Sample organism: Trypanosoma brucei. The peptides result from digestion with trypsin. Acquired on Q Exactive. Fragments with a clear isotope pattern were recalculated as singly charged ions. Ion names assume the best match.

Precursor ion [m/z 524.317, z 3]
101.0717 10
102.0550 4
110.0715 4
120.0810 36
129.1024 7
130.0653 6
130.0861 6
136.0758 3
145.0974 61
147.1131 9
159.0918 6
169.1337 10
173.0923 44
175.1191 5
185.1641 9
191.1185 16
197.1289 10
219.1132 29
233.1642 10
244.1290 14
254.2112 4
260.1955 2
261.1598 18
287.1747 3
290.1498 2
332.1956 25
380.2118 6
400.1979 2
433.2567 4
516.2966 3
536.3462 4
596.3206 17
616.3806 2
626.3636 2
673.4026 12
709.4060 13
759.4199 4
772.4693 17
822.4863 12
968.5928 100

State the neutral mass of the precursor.
It comes to 1569.929 Da, via (m/z − 1.00728) × 3.

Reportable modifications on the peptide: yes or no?
No, nothing to report.

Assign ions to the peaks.
147.1131 is y1 +K | 260.1955 is y2 +L | 536.3462 is y4 +YI | 673.4026 is y5 +H | 772.4693 is y6 +V | 968.5928 is y8 +PV | 173.0923 is b2 +TA | 244.1290 is b3 +A | 129.1024 is y1-H2O | 130.0861 is y1-NH3 | 145.0974 is a2 | 169.1337 is int VP-CO | 191.1185 is int AF-CO | 197.1289 is int VP | 219.1132 is int AF | 233.1642 is int FL-CO | 261.1598 is int FL | 290.1498 is int AAF | 332.1956 is int AFL | 400.1979 is int VHY | 433.2567 is int PVVH | 596.3206 is int PVVHY | 709.4060 is int PVVHYI | 110.0715 is imm. H | 120.0810 is imm. F | 136.0758 is imm. Y

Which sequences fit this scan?
TAAFLVPVVHYILK - 0.99

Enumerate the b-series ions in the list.
b2 and b3.

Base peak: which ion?
Ion y8 is the peak at m/z 968.5928: the last 8 residues (PVVHYILK), charge 1+.

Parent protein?
Probable eukaryotic initiation factor 4A (Tb09.211.3510, Q38DF6), residues 340 to 353.